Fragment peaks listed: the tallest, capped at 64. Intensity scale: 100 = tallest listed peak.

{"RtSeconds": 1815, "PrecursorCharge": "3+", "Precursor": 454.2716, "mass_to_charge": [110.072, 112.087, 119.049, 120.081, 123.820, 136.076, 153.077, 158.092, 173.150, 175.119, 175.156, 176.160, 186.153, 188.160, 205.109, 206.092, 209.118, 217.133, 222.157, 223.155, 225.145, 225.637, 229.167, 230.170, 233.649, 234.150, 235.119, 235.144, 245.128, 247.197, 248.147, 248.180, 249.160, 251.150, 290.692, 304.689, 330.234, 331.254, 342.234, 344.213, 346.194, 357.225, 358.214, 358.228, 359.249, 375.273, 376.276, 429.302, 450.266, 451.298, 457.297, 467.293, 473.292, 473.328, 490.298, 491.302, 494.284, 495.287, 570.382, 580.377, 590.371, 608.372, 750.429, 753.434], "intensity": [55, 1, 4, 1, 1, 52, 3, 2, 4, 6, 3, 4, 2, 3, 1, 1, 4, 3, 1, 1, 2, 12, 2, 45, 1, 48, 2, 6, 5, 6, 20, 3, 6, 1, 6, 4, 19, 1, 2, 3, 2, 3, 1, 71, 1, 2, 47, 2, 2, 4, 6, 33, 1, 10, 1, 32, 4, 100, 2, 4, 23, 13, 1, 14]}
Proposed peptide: (tmt)-QHLYVDK(tmt), 99%
Mods: a TMT 6/10/11-plex tag on the N-terminus and a TMT 6/10/11-plex tag on K7
Molecular formula: C57[13C]8H103N13[15N]2O16
Intensity explained: 74%
Cleavages seen: 6 of 6
Source protein: Succinate--CoA ligase [ADP/GDP-forming] subunit alpha, mitochondrial (SUCLG1, P53597)
Position in protein: 48-54
Protein's organism: Homo sapiens
Order not shown by the fragments: none
Fragment matches: imm H = 110.072 | imm Y = 136.076 | int HL-CO = 223.155 | intact tag = 230.170 | b2++ = 248.147 | int HL = 251.150 | b3++ = 304.689 | a1 = 330.234 | b1 = 358.228 | y1-NH3 = 359.249 | y1 = 376.276 | a2 = 467.293 | y2-H2O = 473.292 | y2 = 491.302 | b2 = 495.287 | a3 = 580.377 | y3 = 590.371 | b3 = 608.372 | y4 = 753.434

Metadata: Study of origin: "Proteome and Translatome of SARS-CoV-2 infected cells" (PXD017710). Origin (species): Homo sapiens. enzyme=trypsin. Instrument and fragmentation method: Q Exactive HF, HCD.